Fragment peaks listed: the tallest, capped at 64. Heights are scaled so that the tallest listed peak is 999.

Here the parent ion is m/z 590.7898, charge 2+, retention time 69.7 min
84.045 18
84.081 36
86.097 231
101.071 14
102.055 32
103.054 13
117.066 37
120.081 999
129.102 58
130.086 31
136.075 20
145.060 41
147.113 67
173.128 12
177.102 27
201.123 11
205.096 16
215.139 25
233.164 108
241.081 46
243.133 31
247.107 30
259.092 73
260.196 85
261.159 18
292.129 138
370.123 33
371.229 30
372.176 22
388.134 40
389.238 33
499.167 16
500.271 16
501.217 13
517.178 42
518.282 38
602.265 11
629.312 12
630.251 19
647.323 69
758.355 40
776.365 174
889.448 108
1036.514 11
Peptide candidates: {"SGFIEEEELK": "confident"}
Molecular formula: C52H81N11O20
Theoretical neutral mass: 1179.5659 Da
Precursor error: -0.8 ppm
Explained intensity: 95%
Bonds covered: 8 of 9
Observed mass: 1179.565 Da
Residues whose order the peaks leave open: S1-G2
Peak annotations: {"84.045": "Imm-E-H2O", "84.081": "Imm-K-NH3", "86.097": "Imm-L/I", "102.055": "Imm-E", "117.066": "a_2", "120.081": "Imm-F", "129.102": "y_1-H2O", "130.086": "y_1-NH3", "145.060": "b_2", "147.113": "y_1", "177.102": "int(GF-CO)", "205.096": "int(GF)", "215.139": "int(IE-CO)", "233.164": "int(FI-CO)", "241.081": "int(EE-H2O)", "243.133": "int(IE)", "259.092": "int(EE)", "260.196": "y_2", "261.159": "int(FI)", "292.129": "b_3", "370.123": "int(EEE-H2O)", "371.229": "y_3-H2O", "372.176": "int(IEE)", "388.134": "int(EEE)", "389.238": "y_3", "500.271": "y_4-H2O", "501.217": "int(IEEE)", "517.178": "int(EEEE)", "518.282": "y_4", "629.312": "y_5-H2O", "647.323": "y_5", "758.355": "y_6-H2O", "776.365": "y_6", "889.448": "y_7", "1036.514": "y_8"}

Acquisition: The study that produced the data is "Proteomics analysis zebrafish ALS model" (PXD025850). Species: Danio rerio. Conditions of this sample: material: whole larvae; time: 6 days post fertilization. Digestion of the proteins employed trypsin. Analysis was carried out on Q Exactive.